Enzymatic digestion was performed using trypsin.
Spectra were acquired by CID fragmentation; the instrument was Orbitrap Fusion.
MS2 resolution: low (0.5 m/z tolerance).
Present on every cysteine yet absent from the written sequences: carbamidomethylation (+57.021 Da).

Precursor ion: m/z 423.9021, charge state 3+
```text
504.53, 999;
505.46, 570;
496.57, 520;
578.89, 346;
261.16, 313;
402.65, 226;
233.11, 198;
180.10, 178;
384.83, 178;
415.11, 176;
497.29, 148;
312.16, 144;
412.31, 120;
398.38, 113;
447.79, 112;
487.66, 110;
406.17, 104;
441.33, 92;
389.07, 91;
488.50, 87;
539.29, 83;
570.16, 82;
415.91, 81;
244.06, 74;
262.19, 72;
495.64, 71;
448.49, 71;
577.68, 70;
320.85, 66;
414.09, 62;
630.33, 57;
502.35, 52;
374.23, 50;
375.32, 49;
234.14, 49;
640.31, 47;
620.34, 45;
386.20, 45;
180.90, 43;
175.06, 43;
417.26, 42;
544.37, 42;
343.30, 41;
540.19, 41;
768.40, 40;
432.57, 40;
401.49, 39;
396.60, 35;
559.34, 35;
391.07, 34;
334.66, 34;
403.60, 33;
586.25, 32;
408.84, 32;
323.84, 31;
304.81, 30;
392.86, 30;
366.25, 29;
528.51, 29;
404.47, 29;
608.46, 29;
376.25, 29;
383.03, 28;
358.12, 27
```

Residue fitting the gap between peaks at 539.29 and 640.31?
Spacing 101.02 -> threonine (T), residue mass 101.05.

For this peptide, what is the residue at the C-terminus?
R, that is, arginine.

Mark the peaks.
175.06 y(1), 233.11 a(2), 261.16 b(2), 312.16 y(2), 320.85 y(5)++, 384.83 y(7)++, 389.07 b(3), 441.33 y(8)++, 502.35 b(4), 539.29 y(4), 559.34 b(5), 578.89 y(10)++, 630.33 b(6), 640.31 y(5), 768.40 y(7)

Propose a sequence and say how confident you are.
LM[Oxidation]QIGATNLHR, near certain

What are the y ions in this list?
y1, y2, y4, y5, y7, y8 and y10.

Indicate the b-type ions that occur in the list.
b2, b3, b4, b5 and b6.